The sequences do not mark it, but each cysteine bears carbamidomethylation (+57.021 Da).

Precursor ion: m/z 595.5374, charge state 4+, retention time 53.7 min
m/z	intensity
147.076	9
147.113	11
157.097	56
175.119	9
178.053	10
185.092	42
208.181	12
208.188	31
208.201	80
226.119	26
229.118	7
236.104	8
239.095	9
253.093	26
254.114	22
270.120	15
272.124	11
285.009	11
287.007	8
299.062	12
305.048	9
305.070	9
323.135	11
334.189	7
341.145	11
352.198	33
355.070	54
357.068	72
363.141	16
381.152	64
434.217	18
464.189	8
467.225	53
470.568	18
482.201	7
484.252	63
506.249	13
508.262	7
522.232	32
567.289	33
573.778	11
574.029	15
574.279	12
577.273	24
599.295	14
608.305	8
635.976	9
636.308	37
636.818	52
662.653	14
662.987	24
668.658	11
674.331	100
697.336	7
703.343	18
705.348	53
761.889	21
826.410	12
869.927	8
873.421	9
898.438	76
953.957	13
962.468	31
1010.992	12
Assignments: 175.119 = y1; 434.217 = y3; 873.421 = y7; 608.305 = y9^2; 636.818 = y10^2; 705.348 = y11^2; 470.568 = y11^3; 761.889 = y12^2; 508.262 = y12^3; 826.410 = y13^2; 869.927 = y14^2; 898.438 = y15^2; 599.295 = y15^3; 962.468 = y16^2; 1010.992 = y17^2; 674.331 = y17^3; 703.343 = y18^3; 573.778 = y20^4; 185.092 = b2; 272.124 = b3; 953.957 = y16-NH3^2; 254.114 = b3-H2O; 341.145 = b4-H2O; 157.097 = a2; 226.119 = internal PQ; 467.225 = internal SELH; 574.029 = y20^4 isotope; 574.279 = y20^4 2nd isotope
Peptide: SPSSPQGSELHGWRPQVDCVR (very high, 99%)
Modifications: only the fixed ones; Precursor error: +0.8 ppm; Bonds covered: 15 of 20; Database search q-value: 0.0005; Protein match: GDNF family receptor alpha-2 (Gfra2, O08842); Location: 22-42; Protein's organism: Mus musculus; Peptide ends: one end was not made by the enzyme; Residues the ladder does not order: W13-R14, P15-D18, C19-V20

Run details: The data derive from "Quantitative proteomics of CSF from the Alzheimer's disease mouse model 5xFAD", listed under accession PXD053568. Derived from Mus musculus. Recorded for this sample: material: cerebrospinal fluid. The peptides result from digestion with trypsin. MS/MS on Q Exactive HF, fragmentation by HCD.